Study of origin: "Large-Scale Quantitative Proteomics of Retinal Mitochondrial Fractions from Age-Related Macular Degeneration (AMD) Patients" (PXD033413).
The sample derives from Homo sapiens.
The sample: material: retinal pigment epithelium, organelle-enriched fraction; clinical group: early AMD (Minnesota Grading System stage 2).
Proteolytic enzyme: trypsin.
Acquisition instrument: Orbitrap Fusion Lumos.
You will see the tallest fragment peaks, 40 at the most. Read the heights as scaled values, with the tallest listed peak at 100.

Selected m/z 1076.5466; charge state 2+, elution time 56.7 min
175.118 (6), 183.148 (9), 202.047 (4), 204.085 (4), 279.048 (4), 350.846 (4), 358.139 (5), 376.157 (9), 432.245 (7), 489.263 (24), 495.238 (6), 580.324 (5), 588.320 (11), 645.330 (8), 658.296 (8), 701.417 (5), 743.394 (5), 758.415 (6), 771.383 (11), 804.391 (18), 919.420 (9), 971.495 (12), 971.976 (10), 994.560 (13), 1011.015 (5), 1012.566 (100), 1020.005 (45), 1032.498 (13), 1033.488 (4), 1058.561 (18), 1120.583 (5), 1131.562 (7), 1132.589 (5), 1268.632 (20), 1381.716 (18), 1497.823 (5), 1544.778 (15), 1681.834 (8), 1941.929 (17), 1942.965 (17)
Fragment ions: 175.118 is y1 +R, 804.391 is y7, 919.420 is y8 +D, 1032.498 is y9 +L, 1131.562 is y10 +V, 1268.632 is y11 +H, 1381.716 is y12 +I, 1544.778 is y13 +Y, 1681.834 is y14 +H, 1941.929 is y16 +PY, 1020.005 is y17²⁺ +P, 771.383 is b6, 1120.583 is b9 +IHV, 1011.015 is y17-H2O²⁺, 183.148 is a2, 658.296 is int. PPYHY
Suggested sequence: IPPYHYIHVLDQNSNVSR [99%]
Calculated mass: 2151.0861 Da
Precursor error: -3.5 ppm
Bond coverage: 11 of 17
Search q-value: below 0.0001
Protein match: Major vault protein (MVP, Q14764)
Taxon: Homo sapiens